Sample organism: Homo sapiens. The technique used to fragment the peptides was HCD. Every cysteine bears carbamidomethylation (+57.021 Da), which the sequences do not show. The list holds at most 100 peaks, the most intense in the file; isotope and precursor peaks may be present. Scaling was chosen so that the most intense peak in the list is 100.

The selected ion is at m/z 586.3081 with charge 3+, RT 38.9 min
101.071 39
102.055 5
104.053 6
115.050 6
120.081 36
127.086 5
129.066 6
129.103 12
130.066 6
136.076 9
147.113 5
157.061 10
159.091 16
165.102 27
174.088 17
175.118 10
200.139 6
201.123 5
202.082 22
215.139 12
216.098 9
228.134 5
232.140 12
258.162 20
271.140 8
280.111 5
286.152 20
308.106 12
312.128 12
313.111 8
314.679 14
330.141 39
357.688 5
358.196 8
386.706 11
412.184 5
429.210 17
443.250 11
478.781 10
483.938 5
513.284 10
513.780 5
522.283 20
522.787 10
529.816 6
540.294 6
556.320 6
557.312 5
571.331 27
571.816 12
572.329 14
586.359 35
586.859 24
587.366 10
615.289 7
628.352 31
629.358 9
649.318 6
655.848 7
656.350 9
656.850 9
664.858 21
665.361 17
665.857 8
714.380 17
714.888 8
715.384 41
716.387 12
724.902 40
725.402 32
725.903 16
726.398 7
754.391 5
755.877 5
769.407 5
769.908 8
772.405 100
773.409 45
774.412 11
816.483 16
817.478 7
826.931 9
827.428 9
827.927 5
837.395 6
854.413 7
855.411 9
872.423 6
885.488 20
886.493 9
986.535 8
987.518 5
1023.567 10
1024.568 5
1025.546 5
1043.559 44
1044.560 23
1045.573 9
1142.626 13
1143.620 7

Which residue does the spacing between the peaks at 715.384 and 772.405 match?
The observed gap, 57.021, agrees with the residue mass of glycine (G), 57.021.

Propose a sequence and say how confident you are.
NSQVWVGTIGSGPKGRN 99%

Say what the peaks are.
571.331 -> y5 | 628.352 -> y6 +G | 314.679 -> y6 2+ | 715.384 -> y7 +S | 358.196 -> y7 2+ | 772.405 -> y8 +G | 386.706 -> y8 2+ | 885.488 -> y9 +I | 443.250 -> y9 2+ | 986.535 -> y10 +T | 1043.559 -> y11 +G | 522.283 -> y11 2+ | 1142.626 -> y12 +V | 571.816 -> y12 2+ | 664.858 -> y13 2+ +W | 202.082 -> b2 +NS | 330.141 -> b3 +Q | 429.210 -> b4 +V | 615.289 -> b5 +W | 872.423 -> b8 +VGT | 115.050 -> y1-H2O | 754.391 -> y8-H2O | 1025.546 -> y11-H2O | 655.848 -> y13-H2O 2+ | 656.350 -> y13-NH3 2+ | 769.908 -> y15-NH3 2+ | 312.128 -> b3-H2O | 313.111 -> b3-NH3 | 412.184 -> b4-NH3 | 854.413 -> b8-H2O | 174.088 -> a2 | 200.139 -> int(QV-CO) | 215.139 -> int(TI) | 216.098 -> int(SQ) | 228.134 -> int(QV) | 258.162 -> int(VW-CO) | 286.152 -> int(VW) | 513.284 -> int(QVWV) | 101.071 -> imm. Q | 159.091 -> imm. W | 522.787 -> y11 2+ M+1 | 572.329 -> y5 M+1 | 629.358 -> y6 M+1 | 656.850 -> y13-NH3 2+ M+1 | 665.361 -> y13 2+ M+1 | 665.857 -> y13 2+ M+2 | 716.387 -> y7 M+1 | 773.409 -> y8 M+1 | 774.412 -> y8 M+2 | 886.493 -> y9 M+1 | 1044.560 -> y11 M+1 | 1143.620 -> y12 M+1

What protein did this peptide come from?
Fanconi anemia group J protein (BRIP1, Q9BX63), residues 643 to 659.

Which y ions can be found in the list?
y5, y6, y7, y8, y9, y10, y11, y12 and y13.